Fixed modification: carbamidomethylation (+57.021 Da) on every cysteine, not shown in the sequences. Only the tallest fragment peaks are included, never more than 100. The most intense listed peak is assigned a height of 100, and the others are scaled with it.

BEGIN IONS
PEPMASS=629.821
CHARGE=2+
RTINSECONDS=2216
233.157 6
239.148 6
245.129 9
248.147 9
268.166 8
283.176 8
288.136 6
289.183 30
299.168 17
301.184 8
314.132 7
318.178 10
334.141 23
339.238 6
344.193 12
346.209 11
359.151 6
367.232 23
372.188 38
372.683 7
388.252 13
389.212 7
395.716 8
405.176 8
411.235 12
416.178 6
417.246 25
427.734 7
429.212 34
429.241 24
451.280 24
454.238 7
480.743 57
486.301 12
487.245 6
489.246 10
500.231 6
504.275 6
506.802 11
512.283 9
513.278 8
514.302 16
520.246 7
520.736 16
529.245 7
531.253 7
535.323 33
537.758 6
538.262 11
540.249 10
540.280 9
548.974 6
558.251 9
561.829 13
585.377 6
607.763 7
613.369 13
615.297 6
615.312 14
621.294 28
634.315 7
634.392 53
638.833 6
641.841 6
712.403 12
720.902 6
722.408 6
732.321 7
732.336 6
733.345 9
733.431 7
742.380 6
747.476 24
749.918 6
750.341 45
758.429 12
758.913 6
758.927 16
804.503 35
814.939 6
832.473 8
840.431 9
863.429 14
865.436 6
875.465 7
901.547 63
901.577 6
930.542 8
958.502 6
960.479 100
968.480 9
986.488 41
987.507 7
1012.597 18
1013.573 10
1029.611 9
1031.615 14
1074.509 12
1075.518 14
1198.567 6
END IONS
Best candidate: ALNPLEDW[Dioxidation]LR
ID confidence: highly likely
Modifications: dioxidation on W8
Formula: C56H87N15O18
Monoisotopic mass: 1257.6354 Da
Protein: Valine--tRNA ligase (Vars1, Q9Z1Q9)
Position in protein: 138-147
Measured neutral mass: 1257.627 Da
Fragment ions:
y4+ 621.294
y5+ 750.341
y6+ 863.429
y7+ 960.479
y7++ 480.743
y8+ 1074.509
y8++ 537.758
b3+ 299.168
y3-NH3+ 489.246
y5-H2O+ 732.336
y8-NH3++ 529.245
y8+ isotope 1075.518

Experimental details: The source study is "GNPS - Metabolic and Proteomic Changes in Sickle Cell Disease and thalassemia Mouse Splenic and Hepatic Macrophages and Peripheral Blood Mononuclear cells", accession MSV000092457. Sample: Mus musculus. Recorded for this sample: material: spleen macrophages; health: beta-thalassemia; genotype: Hbbth3/+ (heterozygous beta1/beta2 globin deletion). Protease for the digest: trypsin. MS/MS acquired on timsTOF Pro 2.